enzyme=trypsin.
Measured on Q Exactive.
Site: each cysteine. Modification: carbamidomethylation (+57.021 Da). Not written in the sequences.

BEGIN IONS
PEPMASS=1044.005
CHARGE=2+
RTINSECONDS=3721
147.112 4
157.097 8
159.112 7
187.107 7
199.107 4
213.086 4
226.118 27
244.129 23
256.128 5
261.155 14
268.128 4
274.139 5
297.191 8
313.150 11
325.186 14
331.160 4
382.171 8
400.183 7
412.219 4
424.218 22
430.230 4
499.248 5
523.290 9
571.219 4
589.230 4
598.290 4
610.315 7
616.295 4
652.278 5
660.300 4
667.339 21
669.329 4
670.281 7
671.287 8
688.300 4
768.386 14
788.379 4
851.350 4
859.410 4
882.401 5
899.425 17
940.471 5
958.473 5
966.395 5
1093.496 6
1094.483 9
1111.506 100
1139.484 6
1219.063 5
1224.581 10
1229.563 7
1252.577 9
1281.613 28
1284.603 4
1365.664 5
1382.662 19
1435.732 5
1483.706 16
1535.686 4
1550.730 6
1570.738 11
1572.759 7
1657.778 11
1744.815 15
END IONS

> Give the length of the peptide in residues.
A total of 21 residues.

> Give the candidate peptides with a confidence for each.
{"GVSVSSSTTGLPDMTGSVYNK": 0.99}

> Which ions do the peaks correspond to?
147.112 y1
157.097 b2
159.112 int VS-CO
187.107 int VS
213.086 int PD
226.118 b3-H2O
244.129 b3
256.128 int SVS-H2O
261.155 y2
274.139 int SVS
325.186 b4-H2O
412.219 b5-H2O
424.218 y3
430.230 b5
499.248 b6-H2O
523.290 y4
589.230 int PDMTGS
610.315 y5
667.339 y6
768.386 y7
788.379 b9-H2O
882.401 y8-NH3
899.425 y8
1093.496 y10-H2O
1094.483 y10-NH3
1111.506 y10
1224.581 y11
1281.613 y12
1382.662 y13
1483.706 y14
1570.738 y15
1657.778 y16
1744.815 y17

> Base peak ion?
You are looking at y10 at m/z 1111.506, which corresponds to the last 10 residues (PDMTGSVYNK), charge 1+.

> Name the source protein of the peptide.
Ubiquitin-associated protein 2 (UBAP2, Q5T6F2), residues 1002 to 1022.